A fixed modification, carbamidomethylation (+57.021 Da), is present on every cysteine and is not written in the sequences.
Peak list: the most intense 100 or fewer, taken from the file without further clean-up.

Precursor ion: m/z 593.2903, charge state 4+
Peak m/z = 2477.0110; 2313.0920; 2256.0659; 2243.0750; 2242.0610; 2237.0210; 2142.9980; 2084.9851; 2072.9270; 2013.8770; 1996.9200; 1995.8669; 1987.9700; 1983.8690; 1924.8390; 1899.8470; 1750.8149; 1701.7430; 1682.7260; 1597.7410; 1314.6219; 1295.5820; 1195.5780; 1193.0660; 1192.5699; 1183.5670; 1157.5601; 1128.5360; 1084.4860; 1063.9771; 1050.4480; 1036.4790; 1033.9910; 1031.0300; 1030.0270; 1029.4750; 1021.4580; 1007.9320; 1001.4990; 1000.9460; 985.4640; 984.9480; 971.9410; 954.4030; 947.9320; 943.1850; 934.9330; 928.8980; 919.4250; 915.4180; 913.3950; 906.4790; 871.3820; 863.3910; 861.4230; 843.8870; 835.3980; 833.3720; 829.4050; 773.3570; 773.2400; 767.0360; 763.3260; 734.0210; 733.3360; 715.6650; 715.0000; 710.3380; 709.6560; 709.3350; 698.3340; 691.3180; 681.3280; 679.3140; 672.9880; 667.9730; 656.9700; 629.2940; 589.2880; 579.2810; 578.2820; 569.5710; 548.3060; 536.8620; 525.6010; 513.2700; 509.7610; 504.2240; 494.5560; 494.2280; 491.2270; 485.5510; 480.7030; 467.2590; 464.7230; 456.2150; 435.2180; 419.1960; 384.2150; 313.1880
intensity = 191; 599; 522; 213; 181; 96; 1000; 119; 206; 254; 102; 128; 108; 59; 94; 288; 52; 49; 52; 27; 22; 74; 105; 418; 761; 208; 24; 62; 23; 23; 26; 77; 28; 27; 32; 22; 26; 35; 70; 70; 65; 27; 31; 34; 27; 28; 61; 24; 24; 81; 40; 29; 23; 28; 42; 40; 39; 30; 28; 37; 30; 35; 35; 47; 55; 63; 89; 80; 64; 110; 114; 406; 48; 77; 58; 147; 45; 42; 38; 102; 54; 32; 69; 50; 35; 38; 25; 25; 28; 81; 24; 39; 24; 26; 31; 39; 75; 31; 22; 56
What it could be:
* AGLAATAESYKQHNQDLINSSK, carrying an aluminium ion in place of three protons (+23.958 Da) at an undetermined site: tentative, 40%
Measured neutral mass: 2369.132 Da
What each peak is: y4 435.2180; y5 +I 548.3060; y9^2+ 509.7610; y10^2+ +H 578.2820; y13^3+ +YKQ 525.6010; y16^3+ +AE(+23.96)S 629.2940; y18^2+ +AT 1029.4750; y20 +LA 2242.0610; y21^3+ +G 767.0360; b4 313.1880; y9-NH3 1001.4990; y16-NH3^2+ 934.9330; y17-H2O^2+ 984.9480; y17-NH3^2+ 985.4640; b6-H2O 467.2590; y20 iso1 2243.0750

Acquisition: The biological source of the sample is Flavobacterium johnsoniae. Enzyme used for proteolysis: trypsin. Mass spectrometer used: timsTOF Pro.